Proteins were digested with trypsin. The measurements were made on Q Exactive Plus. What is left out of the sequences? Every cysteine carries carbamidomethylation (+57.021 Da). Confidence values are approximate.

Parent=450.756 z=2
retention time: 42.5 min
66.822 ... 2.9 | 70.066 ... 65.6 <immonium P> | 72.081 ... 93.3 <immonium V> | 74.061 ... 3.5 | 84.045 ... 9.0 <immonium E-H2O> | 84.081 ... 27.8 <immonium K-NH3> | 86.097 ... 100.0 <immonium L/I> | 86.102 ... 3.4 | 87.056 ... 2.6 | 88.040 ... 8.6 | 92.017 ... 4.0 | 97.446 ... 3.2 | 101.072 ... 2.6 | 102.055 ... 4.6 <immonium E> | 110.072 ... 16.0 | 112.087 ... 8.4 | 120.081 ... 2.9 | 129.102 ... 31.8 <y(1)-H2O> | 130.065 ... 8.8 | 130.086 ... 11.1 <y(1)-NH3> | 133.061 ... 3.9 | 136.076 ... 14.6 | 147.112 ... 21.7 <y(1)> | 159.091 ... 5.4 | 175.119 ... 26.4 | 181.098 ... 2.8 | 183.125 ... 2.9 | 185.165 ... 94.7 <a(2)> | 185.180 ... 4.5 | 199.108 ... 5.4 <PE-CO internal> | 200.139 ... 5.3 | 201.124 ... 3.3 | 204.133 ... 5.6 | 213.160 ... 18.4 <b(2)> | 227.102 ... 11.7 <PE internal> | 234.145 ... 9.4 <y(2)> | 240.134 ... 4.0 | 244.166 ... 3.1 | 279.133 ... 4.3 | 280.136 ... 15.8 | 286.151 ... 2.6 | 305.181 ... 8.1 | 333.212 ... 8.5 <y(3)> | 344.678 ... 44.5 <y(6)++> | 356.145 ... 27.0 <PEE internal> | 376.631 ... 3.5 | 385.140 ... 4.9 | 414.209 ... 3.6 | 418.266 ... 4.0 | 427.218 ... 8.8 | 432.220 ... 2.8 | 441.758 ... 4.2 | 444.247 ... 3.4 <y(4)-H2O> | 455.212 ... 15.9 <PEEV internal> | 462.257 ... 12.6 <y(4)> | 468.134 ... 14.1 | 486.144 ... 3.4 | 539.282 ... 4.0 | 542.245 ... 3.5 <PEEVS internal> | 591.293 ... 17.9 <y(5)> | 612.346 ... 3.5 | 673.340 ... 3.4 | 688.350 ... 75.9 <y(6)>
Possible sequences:
* VLPEEVSK 99%
Modified residues: none
Theoretical neutral mass: 899.4964 Da
Share of listed intensity explained: 75%